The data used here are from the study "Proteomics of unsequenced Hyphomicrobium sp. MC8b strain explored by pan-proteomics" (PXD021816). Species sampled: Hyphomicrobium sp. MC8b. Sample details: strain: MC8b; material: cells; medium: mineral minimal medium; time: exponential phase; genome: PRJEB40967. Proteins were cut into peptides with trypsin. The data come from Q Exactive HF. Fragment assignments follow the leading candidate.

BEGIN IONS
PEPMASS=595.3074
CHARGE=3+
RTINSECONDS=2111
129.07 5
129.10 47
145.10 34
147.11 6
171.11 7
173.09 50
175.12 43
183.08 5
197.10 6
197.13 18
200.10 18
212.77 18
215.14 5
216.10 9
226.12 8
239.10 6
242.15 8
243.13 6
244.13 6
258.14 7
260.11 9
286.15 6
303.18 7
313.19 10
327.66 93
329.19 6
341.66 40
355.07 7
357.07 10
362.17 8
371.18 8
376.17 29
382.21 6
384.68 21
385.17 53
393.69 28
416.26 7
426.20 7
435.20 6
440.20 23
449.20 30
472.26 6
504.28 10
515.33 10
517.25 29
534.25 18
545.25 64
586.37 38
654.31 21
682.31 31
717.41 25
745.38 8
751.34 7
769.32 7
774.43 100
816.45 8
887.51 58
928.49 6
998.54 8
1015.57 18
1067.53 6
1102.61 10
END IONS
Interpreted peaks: 774.43 = y7, 545.25 = b5, 887.51 = y8, 385.17 = b7 2+, 175.12 = y1, 341.66 = b6 2+, 586.37 = y5, 682.31 = b6, 449.20 = b8 2+, 376.17 = b7-H2O 2+, 517.25 = a5, 717.41 = y6, 440.20 = b8-H2O 2+, 654.31 = a6, 534.25 = b10 2+, 1015.57 = y9, 1102.61 = y10, 515.33 = y4, 216.10 = SQ internal, 260.11 = GMA internal, 242.15 = QL internal, 998.54 = y9-NH3, 751.34 = b7-H2O, 416.26 = y3, 171.11 = LG internal, 303.18 = y2, 286.15 = y2-NH3, 197.10 = b2-NH3
Sequences that fit:
- GREMAHSQLGMAVLQR (99%)
Modified residues: none; Molecular formula: C73H126N26O22S2; Calculated mass: 1782.8981 Da; Mass error: +1.2 ppm; Bonds covered: 11 of 15; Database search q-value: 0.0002; Order not fixed by the main ion series: G1-A5